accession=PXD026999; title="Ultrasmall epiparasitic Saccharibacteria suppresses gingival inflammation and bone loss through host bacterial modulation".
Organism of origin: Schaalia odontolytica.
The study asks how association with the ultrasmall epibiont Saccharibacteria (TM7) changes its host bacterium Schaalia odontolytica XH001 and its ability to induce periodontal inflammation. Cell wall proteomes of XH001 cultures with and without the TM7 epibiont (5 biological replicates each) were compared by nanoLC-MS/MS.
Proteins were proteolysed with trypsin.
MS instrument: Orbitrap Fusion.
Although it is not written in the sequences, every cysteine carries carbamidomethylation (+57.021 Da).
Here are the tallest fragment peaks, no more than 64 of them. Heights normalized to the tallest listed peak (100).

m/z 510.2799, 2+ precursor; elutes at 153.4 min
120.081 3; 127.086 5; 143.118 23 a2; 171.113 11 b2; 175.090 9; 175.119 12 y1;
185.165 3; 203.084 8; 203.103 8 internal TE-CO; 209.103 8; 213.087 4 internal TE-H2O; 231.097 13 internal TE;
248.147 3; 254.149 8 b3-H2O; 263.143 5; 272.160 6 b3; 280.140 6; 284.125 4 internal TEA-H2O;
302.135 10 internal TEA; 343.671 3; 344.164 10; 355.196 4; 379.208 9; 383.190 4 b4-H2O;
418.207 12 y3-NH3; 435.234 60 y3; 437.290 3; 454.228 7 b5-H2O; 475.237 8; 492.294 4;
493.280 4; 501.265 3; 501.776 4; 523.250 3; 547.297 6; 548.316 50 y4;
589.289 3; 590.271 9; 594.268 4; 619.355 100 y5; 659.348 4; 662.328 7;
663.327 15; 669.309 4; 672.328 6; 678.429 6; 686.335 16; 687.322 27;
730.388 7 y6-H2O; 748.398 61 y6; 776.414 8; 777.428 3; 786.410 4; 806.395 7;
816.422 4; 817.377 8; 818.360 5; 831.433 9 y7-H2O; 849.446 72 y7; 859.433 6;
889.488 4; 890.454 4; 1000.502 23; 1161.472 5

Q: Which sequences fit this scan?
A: GLTEALPYR
Reliability: 99%

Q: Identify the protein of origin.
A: dihydrolipoyllysine-residue succinyltransferase (FOC40_09455, A0A857AAQ7), residues 508 to 516 (other genes whose proteins hold it: 3).

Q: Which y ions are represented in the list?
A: y1, y3, y4, y5, y6 and y7.

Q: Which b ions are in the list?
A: b2 and b3.

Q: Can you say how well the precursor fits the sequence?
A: The expected m/z is 510.2796, making the error +0.5 ppm.